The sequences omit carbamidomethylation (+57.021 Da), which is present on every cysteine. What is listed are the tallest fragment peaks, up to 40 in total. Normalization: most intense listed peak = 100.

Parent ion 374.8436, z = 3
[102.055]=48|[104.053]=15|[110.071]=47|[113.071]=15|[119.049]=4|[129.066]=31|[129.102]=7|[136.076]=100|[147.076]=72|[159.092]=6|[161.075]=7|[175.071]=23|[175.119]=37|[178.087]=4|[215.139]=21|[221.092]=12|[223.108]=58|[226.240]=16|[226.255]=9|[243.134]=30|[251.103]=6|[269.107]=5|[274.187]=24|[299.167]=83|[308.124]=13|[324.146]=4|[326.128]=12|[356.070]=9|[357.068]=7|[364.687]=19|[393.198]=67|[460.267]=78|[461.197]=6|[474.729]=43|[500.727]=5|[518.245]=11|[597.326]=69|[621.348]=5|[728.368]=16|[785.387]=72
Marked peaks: 104.05 = imm. M, 110.07 = imm. H, 136.08 = imm. Y, 147.08 = a2, 159.09 = imm. W, 175.07 = b2, 175.12 = y1, 221.09 = internal YG, 223.11 = internal SY-CO, 251.10 = internal SY, 269.11 = internal MH, 274.19 = y2, 299.17 = y4²⁺, 308.12 = internal SYG, 324.15 = internal HW, 326.13 = internal GMH, 364.69 = y5²⁺, 393.20 = y6²⁺, 460.27 = y3, 474.73 = y7²⁺, 518.25 = y8²⁺, 597.33 = y4, 728.37 = y5, 785.39 = y6
Candidates, best first: {"SSYGMHWVR": "99%"}
Mods: none
Monoisotopic mass: 1121.5076 Da
Precursor error: +1.2 ppm
Intensity explained: 80%
Backbone bonds with an ion: 8 of 8
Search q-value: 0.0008
Measured neutral mass: 1121.509 Da

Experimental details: Sample origin: Homo sapiens. Sample details: material: spinal cord. Enzymatic digestion was performed using trypsin. Instrument: Orbitrap Exploris 480 (fragmentation by HCD).